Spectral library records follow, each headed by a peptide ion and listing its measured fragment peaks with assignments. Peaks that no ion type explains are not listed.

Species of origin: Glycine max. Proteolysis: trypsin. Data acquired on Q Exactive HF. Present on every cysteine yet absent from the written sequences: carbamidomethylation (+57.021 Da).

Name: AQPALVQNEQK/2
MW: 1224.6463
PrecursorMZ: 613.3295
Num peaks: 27
86.0968 206 Imm-L/I
101.0715 167 Imm-Q
129.1019 506 y1-H2O
130.0861 225 y1-NH3
141.1018 426 internal PA-CO
147.1121 418 y1
169.0969 999 internal PA
172.1081 49 a2
183.0759 932 b2-NH3
200.1025 912 b2
226.1180 163 internal QP
244.0918 76 internal NE
257.1605 225 y2-H2O
258.1437 416 y2-NH3
275.1700 409 y2
282.1813 430 internal PAL
372.1502 63 internal QNE
381.2482 158 internal PALV
513.7825 483 y9++
518.2569 211 y4
629.2881 248 y5-NH3
646.3163 322 y5
745.3807 457 y6
858.4676 425 y7
929.5019 279 y8
1009.5253 57 y9-NH3
1026.5525 770 y9
Confidence: very high, 99%

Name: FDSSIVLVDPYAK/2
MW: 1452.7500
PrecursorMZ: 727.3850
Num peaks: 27
120.0810 999 Imm-F
129.1024 404 y1-H2O
130.0862 94 y1-NH3
136.0757 645 Imm-Y
147.1130 145 y1
185.1654 117 internal IV-CO
200.1393 93 y2-H2O
201.1237 148 y2-NH3
213.0877 43 internal DP
213.1600 97 internal IV
218.1496 219 y2
233.1281 49 internal PY-CO
235.1081 222 a2
261.1231 105 internal PY
263.1031 462 b2
332.1263 50 b3-H2O
332.1607 137 internal PYA
350.1344 106 b3
419.1570 157 b4-H2O
437.1682 41 b4
447.1853 43 internal DPYA
478.2662 894 y4
593.2889 201 y5
692.3581 131 y6
805.4510 205 y7
904.5172 312 y8
1017.5831 35 y9
Confidence: very high, 99%

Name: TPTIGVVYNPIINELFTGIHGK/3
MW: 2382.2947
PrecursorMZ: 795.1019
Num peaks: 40
171.1120 203 a2
183.1492 613 internal PI-CO
187.1435 193 internal TI-CO
195.0873 172 internal HG
199.1072 294 b2
204.1339 198 y2
211.1438 269 internal PI
212.1018 133 internal NP
215.1396 185 internal TI
228.1340 169 internal IN
244.0920 200 internal NE
278.1128 504 internal YN
282.1445 324 b3-H2O
300.1553 202 b3
323.1823 117 y3-H2O
325.1861 130 internal NPI
341.1919 830 y3
357.1750 295 internal INE
377.1811 151 internal VYN
395.2284 115 b4-H2O
409.2189 117 internal TGIH
468.2839 155 internal PTIGV
511.2993 318 y5
551.3203 141 b6-H2O
569.3284 403 b6
612.3467 455 y6
650.3904 153 b7-H2O
668.3966 542 b7
759.4150 709 y7
813.4517 118 b8-H2O
831.4626 344 b8
872.4958 351 y8
927.4915 295 b9-H2O
928.4805 343 b9-NH3
945.5012 999 b9
1001.5420 241 y9
1098.5654 154 y10-NH3
1115.5809 774 y10
1228.6680 710 y11
1438.8011 255 y13
Confidence: very high, 98%